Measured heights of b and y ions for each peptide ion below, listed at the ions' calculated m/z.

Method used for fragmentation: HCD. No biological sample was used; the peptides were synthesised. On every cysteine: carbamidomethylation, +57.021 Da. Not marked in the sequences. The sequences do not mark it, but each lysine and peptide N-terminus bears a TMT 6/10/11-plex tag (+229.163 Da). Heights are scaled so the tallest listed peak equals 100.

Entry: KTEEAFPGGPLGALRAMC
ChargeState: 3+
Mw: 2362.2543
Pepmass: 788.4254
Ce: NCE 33
MZ: [179.048,294.218,310.089,344.742,409.263,473.784,494.757,509.303,537.227,582.837,587.428,600.305,631.363,650.311,659.874,673.839,688.385,721.348,778.370,793.453,817.518,821.964,857.482,891.454,946.561,988.507,1017.598,1045.528,1102.550,1164.667,1199.602,1318.741,1346.671,1375.762,1417.708]
i: [12,4,3,1,10,36,4,82,3,100,3,40,5,5,12,4,18,5,26,5,3,3,1,5,8,12,19,9,18,25,45,1,3,3,3]
ion: ["y1","b1^2","y2","b2^2","b3^2","b4^2","y9^2","b5^2","y4","b6^2","b1","y12^2","b7^2","y5","b8^2","y13^2","b9^2","y6","y7","b11^2","b3","b12^2","b13^2","y8","b4","y9","b5","y10","y11","b6","y12","b8","y13","b9","y14"]

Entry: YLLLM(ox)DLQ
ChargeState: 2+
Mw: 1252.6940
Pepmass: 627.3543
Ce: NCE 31
MZ: [147.076,260.160,375.187,393.234,506.318,619.402,732.486,879.521,994.548,1107.632]
i: [61,10,1,10,30,86,96,13,100,14]
ion: ["y1","y2","y3","b1","b2","b3","b4","b5","b6","b7"]

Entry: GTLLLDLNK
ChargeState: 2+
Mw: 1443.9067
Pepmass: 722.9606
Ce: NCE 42
MZ: [287.192,376.276,388.239,490.319,501.323,603.403,614.407,718.430,727.492,831.514,842.518,944.598,955.603,1057.682,1069.646,1158.729]
i: [30,55,76,42,100,78,86,37,30,29,100,16,12,6,10,3]
ion: ["b1","y1","b2","y2","b3","y3","b4","y4","b5","y5","b6","y6","b7","y7","b8","y8"]